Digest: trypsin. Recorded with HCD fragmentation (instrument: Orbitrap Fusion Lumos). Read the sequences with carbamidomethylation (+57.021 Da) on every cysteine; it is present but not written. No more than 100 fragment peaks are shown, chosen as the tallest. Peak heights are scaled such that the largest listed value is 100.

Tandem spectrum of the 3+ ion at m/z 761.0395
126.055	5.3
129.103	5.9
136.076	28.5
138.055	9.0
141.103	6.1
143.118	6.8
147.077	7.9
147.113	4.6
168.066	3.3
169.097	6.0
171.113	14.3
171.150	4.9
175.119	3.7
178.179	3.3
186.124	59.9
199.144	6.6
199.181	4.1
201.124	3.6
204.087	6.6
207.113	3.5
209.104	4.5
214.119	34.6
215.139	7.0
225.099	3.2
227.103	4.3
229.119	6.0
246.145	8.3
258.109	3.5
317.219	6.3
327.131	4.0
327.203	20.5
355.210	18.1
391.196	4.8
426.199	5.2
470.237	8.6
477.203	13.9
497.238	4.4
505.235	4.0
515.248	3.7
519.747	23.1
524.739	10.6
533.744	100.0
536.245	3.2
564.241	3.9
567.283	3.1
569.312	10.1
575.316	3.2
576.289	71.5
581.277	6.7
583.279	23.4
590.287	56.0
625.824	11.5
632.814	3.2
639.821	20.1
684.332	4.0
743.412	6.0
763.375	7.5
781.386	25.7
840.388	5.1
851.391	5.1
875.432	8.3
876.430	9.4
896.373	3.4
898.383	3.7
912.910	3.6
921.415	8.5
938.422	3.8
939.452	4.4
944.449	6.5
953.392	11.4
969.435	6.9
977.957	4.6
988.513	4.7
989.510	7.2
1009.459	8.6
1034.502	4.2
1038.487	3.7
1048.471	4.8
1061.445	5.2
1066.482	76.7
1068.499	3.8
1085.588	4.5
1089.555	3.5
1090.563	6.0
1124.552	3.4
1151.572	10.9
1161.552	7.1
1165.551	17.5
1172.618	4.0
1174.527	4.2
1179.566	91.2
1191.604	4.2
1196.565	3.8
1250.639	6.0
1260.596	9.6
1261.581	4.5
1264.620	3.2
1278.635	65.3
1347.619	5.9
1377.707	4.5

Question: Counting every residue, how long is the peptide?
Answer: It contains 20 residues.

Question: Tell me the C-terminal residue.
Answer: Lysine, written K.

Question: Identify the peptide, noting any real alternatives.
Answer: NVIIWGNHSSTQYPDVN[Deamidated]HAK
Match confidence: very strong, 99%

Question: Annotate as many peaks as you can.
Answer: 129.103 -> y1-H2O, 136.076 -> Imm-Y, 147.113 -> y1, 186.124 -> a2, 201.124 -> y2-NH3, 214.119 -> b2, 327.203 -> b3, 355.210 -> y3, 391.196 -> y7^2, 470.237 -> y4, 564.241 -> PDVN[Deamidated]H internal, 684.332 -> y6, 763.375 -> y7-H2O, 781.386 -> y7, 912.910 -> y16-NH3^2, 921.415 -> y16^2, 944.449 -> y8, 977.957 -> y17^2, 1034.502 -> y18^2, 1260.596 -> y11, 1347.619 -> y12

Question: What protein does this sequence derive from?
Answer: Malate dehydrogenase, cytoplasmic (MDH1, Q5ZME2, Gallus gallus), residues 180 to 199 (not unique: other genes encoding it, 3).

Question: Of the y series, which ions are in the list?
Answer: y1, y3, y4, y6, y7, y8, y11, y12, y16, y17 and y18.

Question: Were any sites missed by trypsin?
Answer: None.